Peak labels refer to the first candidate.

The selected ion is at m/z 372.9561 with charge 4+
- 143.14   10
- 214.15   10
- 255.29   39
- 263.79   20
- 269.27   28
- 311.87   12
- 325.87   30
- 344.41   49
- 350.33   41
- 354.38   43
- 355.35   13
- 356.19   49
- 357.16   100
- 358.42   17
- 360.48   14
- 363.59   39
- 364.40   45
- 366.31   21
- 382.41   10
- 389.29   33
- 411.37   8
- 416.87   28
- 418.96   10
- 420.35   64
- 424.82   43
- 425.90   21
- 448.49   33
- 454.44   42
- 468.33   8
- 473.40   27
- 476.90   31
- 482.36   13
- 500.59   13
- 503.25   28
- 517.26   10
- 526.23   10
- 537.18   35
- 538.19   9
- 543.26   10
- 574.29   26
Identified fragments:
ion	m/z
y4	389.29
y5 +H	526.23
y5++	263.79
y7++ +SI	363.59
y8++ +L	420.35
y9++ +L	476.90
b4	537.18
b4++	269.27
b5++ +L	325.87
b6++ +L	382.41
b8++ +SI	482.36
b11+++ +HGN	424.82
b12+++ +A	448.49
y8-H2O++	411.37
b7-H2O++	416.87
b8-H2O++	473.40
b4 iso1	538.19
What it could be: {"DRQHLLSIHGNAK": "99%"}
Modified residues: none; Elemental formula: C63H105N23O19; Error: -0.3 ppm; Explained intensity: 42%; Bond coverage: 7 of 12; Source protein: Calcium uniporter protein (CGI_10005386, K1QGP7); Taxon: Magallana gigas

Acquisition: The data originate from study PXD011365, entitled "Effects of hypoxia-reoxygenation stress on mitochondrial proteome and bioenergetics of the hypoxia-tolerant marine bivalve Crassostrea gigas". Taxonomy: Magallana gigas. Sample conditions: material: gill mitochondria; extract: phosphoprotein-enriched mitochondrial proteins. The enzyme used for digestion was trypsin. Fragment tolerance: 0.5 m/z.